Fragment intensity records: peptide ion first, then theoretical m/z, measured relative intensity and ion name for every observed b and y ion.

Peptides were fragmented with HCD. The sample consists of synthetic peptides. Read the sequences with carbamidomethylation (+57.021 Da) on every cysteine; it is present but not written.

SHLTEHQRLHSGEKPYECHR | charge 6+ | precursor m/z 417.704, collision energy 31
[156.593, 6%] (y2^2) / [175.119, 79%] (y1) / [225.098, 47%] (b2) / [236.608, 13%] (y3^2) /
[287.794, 47%] (y6^3) / [312.178, 48%] (y2) / [330.492, 8%] (y7^3) / [338.182, 12%] (b3) /
[353.169, 8%] (b6^2) / [382.661, 47%] (y5^2) / [413.883, 9%] (b10^3) / [431.187, 100%] (y6^2) /
[439.230, 9%] (b4) / [442.894, 14%] (b11^3) / [461.901, 17%] (b12^3) / [472.209, 56%] (y3) /
[495.235, 46%] (y7^2) / [504.915, 24%] (b13^3) / [568.273, 21%] (b5) / [601.251, 80%] (y4) /
[631.783, 16%] (y10^2) / [645.311, 17%] (y15^3) / [764.314, 69%] (y5) / [861.367, 20%] (y6)

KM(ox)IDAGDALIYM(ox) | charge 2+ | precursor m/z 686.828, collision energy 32
[166.053, 83%] (y1) / [276.138, 2%] (b2) / [329.117, 100%] (y2) / [374.171, 2%] (b7^2) /
[389.222, 3%] (b3) / [409.689, 4%] (b8^2) / [442.201, 4%] (y3) / [466.231, 2%] (b9^2) /
[504.249, 4%] (b4) / [575.286, 3%] (b5) / [632.307, 2%] (b6) / [747.334, 10%] (b7) /
[818.371, 28%] (b8) / [931.455, 50%] (b9) / [1044.539, 29%] (b10) / [1207.603, 4%] (b11)

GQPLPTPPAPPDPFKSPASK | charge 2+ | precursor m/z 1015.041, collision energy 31
[147.113, 6%] (y1) / [186.087, 48%] (b2) / [234.145, 6%] (y2) / [283.140, 38%] (b3) /
[396.224, 16%] (b4) / [402.235, 26%] (y4) / [489.267, 13%] (y5) / [493.277, 2%] (b5) /
[585.811, 8%] (y11^2) / [594.325, 7%] (b6) / [621.330, 2%] (y12^2) / [669.856, 3%] (y13^2) /
[718.383, 100%] (y14^2) / [817.433, 22%] (y16^2) / [859.467, 7%] (b9) / [861.483, 60%] (y8) /
[922.501, 12%] (y18^2) / [1073.563, 3%] (y10) / [1168.600, 4%] (b12) / [1170.615, 45%] (y11) /
[1241.652, 6%] (y12) / [1338.705, 11%] (y13) / [1435.758, 48%] (y14) / [1536.806, 3%] (y15) /
[1633.858, 26%] (y16)

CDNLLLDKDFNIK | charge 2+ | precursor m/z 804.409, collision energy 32
[147.113, 60%] (y1) / [260.197, 20%] (y2) / [276.065, 57%] (b2) / [374.240, 24%] (y3) /
[390.108, 100%] (b3) / [503.192, 41%] (b4) / [521.308, 26%] (y4) / [616.276, 12%] (b5) /
[764.430, 17%] (y6) / [879.457, 19%] (y7) / [992.541, 19%] (y8)

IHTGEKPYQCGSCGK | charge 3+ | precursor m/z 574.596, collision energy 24
[251.150, 37%] (b2) / [352.198, 5%] (b3) / [508.218, 2%] (y5) / [528.716, 2%] (y9^2) /
[592.763, 3%] (y10^2) / [668.249, 3%] (y6) / [685.795, 15%] (y12^2) / [736.319, 100%] (y13^2) /
[788.338, 2%] (b14^2) / [796.308, 1%] (y7) / [804.848, 2%] (y14^2) / [1056.424, 6%] (y9)

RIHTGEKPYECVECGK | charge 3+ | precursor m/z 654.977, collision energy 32
[147.113, 22%] (y1) / [204.134, 27%] (y2) / [347.685, 10%] (b6^2) / [364.165, 44%] (y3) /
[407.251, 19%] (b3) / [411.733, 55%] (b7^2) / [460.259, 26%] (b8^2) / [493.208, 18%] (y4) /
[508.299, 8%] (b4) / [541.791, 25%] (b9^2) / [565.320, 15%] (b5) / [571.236, 100%] (y9^2) /
[592.276, 9%] (y5) / [606.312, 23%] (b10^2) / [635.284, 9%] (y10^2) / [686.327, 13%] (b11^2) /
[694.363, 79%] (b6) / [735.862, 17%] (b12^2) / [752.307, 32%] (y6) / [800.383, 30%] (b13^2) /
[822.458, 87%] (b7) / [847.369, 8%] (y14^2) / [880.398, 10%] (b14^2) / [881.349, 55%] (y7) /
[908.909, 10%] (b15^2) / [1044.412, 29%] (y8) / [1141.465, 69%] (y9)

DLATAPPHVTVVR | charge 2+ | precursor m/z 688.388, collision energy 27
[175.119, 7%] (y1) / [229.118, 19%] (b2) / [274.187, 1%] (y2) / [300.155, 17%] (b3) /
[355.719, 5%] (y6^2) / [401.203, 14%] (b4) / [402.206, 2%] (b8^2) / [404.245, 4%] (y7^2) /
[452.772, 84%] (y8^2) / [472.240, 9%] (b5) / [474.303, 4%] (y4) / [488.290, 11%] (y9^2) /
[538.814, 10%] (y10^2) / [573.372, 1%] (y5) / [574.333, 14%] (y11^2) / [630.875, 4%] (y12^2) /
[666.346, 2%] (b7) / [710.431, 2%] (y6) / [803.405, 2%] (b8) / [807.484, 13%] (y7) /
[902.473, 2%] (b9) / [904.536, 100%] (y8) / [975.573, 16%] (y9) / [1076.621, 11%] (y10) /
[1147.658, 5%] (y11)

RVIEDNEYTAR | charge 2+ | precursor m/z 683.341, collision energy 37
[175.119, 100%] (y1) / [246.156, 13%] (y2) / [256.177, 7%] (b2) / [347.204, 8%] (y3) /
[369.261, 10%] (b3) / [428.712, 6%] (b7^2) / [498.303, 20%] (b4) / [510.267, 36%] (y4) /
[560.767, 5%] (b9^2) / [613.330, 87%] (b5) / [639.310, 9%] (y5) / [727.373, 41%] (b6) /
[753.353, 77%] (y6) / [856.416, 86%] (b7) / [868.380, 30%] (y7) / [997.422, 32%] (y8) /
[1019.479, 22%] (b8) / [1110.506, 48%] (y9) / [1120.527, 15%] (b9) / [1191.564, 15%] (b10) /
[1209.575, 42%] (y10)

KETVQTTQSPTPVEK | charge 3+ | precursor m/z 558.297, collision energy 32
[147.113, 10%] (y1) / [236.642, 4%] (y4^2) / [258.145, 19%] (b2) / [276.155, 13%] (y2) /
[293.663, 13%] (b5^2) / [335.692, 37%] (y6^2) / [344.187, 8%] (b6^2) / [359.193, 5%] (b3) /
[375.224, 2%] (y3) / [379.208, 9%] (y7^2) / [394.711, 3%] (b7^2) / [458.261, 27%] (b4) /
[472.277, 81%] (y4) / [502.256, 8%] (b9^2) / [573.324, 11%] (y5) / [586.320, 31%] (b5) /
[670.377, 100%] (y6) / [687.367, 20%] (b6) / [757.409, 87%] (y7) / [788.415, 19%] (b7) /
[885.468, 25%] (y8) / [916.473, 11%] (b8) / [986.515, 7%] (y9) / [1003.505, 6%] (b9) /
[1087.563, 3%] (y10)

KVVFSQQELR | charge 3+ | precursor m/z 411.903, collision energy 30
[175.119, 44%] (y1) / [228.171, 6%] (b2) / [273.156, 4%] (y4^2) / [281.173, 1%] (b5^2) /
[288.203, 61%] (y2) / [327.239, 37%] (b3) / [337.185, 3%] (y5^2) / [345.203, 1%] (b6^2) /
[380.701, 1%] (y6^2) / [417.246, 79%] (y3) / [454.235, 1%] (y7^2) / [474.307, 44%] (b4) /
[545.304, 100%] (y4) / [561.340, 15%] (b5) / [673.363, 12%] (y5) / [689.398, 10%] (b6) /
[760.395, 6%] (y6) / [817.457, 2%] (b7) / [907.463, 1%] (y7)

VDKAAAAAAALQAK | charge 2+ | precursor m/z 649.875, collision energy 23
[147.113, 9%] (y1) / [215.103, 4%] (b2) / [218.150, 17%] (y2) / [343.198, 25%] (b3) /
[346.208, 14%] (y3) / [414.235, 56%] (b4) / [420.732, 2%] (b10^2) / [459.293, 12%] (y4) /
[485.272, 50%] (b5) / [530.330, 19%] (y5) / [541.304, 5%] (b12^2) / [542.827, 100%] (y12^2) /
[556.309, 48%] (b6) / [576.822, 2%] (b13^2) / [600.341, 34%] (y13^2) / [601.367, 33%] (y6) /
[627.346, 41%] (b7) / [672.404, 58%] (y7) / [698.383, 25%] (b8) / [743.441, 73%] (y8) /
[769.420, 13%] (b9) / [814.478, 73%] (y9) / [840.457, 11%] (b10) / [885.515, 80%] (y10) /
[953.541, 9%] (b11) / [956.552, 71%] (y11) / [1081.600, 8%] (b12) / [1084.647, 3%] (y12) /
[1152.637, 4%] (b13)

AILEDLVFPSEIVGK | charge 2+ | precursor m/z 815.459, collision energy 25
[147.113, 4%] (y1) / [185.128, 19%] (b2) / [204.134, 12%] (y2) / [298.213, 18%] (b3) /
[303.203, 8%] (y3) / [416.287, 5%] (y4) / [427.255, 8%] (b4) / [542.282, 23%] (b5) /
[632.361, 4%] (y6) / [655.366, 27%] (b6) / [723.398, 6%] (y13^2) / [729.414, 65%] (y7) /
[754.435, 28%] (b7) / [876.483, 100%] (y8) / [901.503, 9%] (b8) / [975.551, 49%] (y9) /
[1088.635, 11%] (y10) / [1203.662, 18%] (y11) / [1332.705, 12%] (y12) / [1445.789, 7%] (y13)

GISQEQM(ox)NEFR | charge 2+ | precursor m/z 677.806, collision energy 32
[171.113, 60%] (b2) / [175.119, 88%] (y1) / [258.145, 22%] (b3) / [322.187, 100%] (y2) /
[451.230, 69%] (y3) / [565.273, 24%] (y4) / [649.296, 25%] (y10^2) / [712.308, 13%] (y5) /
[840.367, 16%] (y6) / [969.409, 28%] (y7) / [1097.468, 11%] (y8) / [1184.500, 10%] (y9)

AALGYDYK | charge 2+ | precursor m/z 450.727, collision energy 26
[143.081, 30%] (b2) / [147.113, 4%] (y1) / [256.166, 4%] (b3) / [310.176, 37%] (y2) /
[313.187, 1%] (b4) / [379.690, 14%] (y6^2) / [415.208, 1%] (y7^2) / [425.203, 8%] (y3) /
[588.266, 14%] (y4) / [645.288, 100%] (y5) / [758.372, 82%] (y6) / [829.409, 15%] (y7)